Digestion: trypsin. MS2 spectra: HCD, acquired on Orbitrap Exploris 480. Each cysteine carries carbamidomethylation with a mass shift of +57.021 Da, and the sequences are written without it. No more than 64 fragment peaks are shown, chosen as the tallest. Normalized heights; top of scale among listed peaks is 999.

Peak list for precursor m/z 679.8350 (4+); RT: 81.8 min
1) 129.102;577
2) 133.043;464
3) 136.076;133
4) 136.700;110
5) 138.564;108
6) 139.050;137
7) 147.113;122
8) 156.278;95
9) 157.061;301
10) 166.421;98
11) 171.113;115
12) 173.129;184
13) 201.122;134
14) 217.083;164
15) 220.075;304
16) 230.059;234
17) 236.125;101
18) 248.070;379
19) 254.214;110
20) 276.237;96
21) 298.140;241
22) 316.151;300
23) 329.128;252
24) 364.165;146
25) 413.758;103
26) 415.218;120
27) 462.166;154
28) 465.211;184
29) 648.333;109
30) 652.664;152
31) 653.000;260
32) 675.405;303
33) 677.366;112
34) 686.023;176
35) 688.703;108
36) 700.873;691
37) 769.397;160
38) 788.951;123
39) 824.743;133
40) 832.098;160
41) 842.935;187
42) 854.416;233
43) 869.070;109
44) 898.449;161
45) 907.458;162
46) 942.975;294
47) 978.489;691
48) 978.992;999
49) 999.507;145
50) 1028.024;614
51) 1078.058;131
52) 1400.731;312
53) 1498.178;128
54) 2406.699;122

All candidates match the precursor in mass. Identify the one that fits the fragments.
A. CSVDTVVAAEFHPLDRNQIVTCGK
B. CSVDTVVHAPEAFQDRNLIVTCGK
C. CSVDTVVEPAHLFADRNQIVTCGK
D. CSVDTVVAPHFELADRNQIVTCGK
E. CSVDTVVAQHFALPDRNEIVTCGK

CSVDTVVAAEFHPLDRNQIVTCGK, choice A.

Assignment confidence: 99%
Peak identities: 978.992 = y17^2+i; 978.489 = y17^2; 700.873 = y12^2; 1028.024 = y18^2; 129.102 = y1-H2O; 133.043 = a1; 248.070 = b2; 1400.731 = y12; 220.075 = a2; 316.151 = int. VDT; 942.975 = y16^2; 653.000 = y17^3+i; 329.128 = b3-H2O; 298.140 = int. VDT-H2O; 230.059 = b2-H2O; 842.935 = y14^2; 173.129 = int. TV-CO; 465.211 = y4; 217.083 = int. DT; 907.458 = y15^2; 898.449 = y15-H2O^2; 769.397 = y13^2; 462.166 = b4; 652.664 = y17^3; 364.165 = y3; 201.122 = int. TV; 147.113 = y1; 415.218 = int. VDTV; 171.113 = int. VA; 677.366 = y6